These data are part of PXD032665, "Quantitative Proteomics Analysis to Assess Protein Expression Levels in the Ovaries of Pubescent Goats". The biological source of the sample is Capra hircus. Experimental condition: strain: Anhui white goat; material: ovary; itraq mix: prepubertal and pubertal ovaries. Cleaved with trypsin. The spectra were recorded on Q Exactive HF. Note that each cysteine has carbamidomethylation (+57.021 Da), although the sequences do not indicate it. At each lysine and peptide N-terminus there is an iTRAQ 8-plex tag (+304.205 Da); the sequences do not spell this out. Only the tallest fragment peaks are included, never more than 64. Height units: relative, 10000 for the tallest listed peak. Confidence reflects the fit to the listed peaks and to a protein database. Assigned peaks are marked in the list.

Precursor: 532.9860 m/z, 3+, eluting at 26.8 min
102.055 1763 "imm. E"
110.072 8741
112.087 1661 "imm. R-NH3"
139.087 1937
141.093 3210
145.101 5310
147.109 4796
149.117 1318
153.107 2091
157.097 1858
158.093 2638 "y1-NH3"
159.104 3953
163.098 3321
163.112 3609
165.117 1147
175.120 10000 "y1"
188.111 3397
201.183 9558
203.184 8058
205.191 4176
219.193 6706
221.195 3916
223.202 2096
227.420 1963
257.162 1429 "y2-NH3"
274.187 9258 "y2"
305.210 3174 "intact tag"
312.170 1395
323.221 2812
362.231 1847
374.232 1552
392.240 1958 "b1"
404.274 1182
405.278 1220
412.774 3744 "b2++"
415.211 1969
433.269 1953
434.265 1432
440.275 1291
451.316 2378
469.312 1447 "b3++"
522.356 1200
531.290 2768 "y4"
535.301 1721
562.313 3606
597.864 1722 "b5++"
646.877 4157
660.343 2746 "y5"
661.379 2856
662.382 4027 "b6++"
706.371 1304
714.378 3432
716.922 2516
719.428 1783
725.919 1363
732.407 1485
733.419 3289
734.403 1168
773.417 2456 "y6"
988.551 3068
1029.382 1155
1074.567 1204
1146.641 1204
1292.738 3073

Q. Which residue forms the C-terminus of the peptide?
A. R = arginine.

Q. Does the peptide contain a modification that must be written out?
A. None.

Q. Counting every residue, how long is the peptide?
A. It has 8 residues.

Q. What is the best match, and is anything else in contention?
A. SKLEQEVR
ID confidence: very high
Lower-ranked matches: none found

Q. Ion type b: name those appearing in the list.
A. b1, b2, b3, b5 and b6.

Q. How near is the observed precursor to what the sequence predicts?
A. The expected m/z is 532.9892, making the error -5.9 ppm.

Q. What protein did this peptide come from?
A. Intraflagellar transport protein 81 homolog (IFT81, A0A452FAE6), residues 544 to 551 (shared; other genes: 1).

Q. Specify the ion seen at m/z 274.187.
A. The peak at m/z 274.187 comes from y2, that is, the last 2 residues (VR), charge 1+.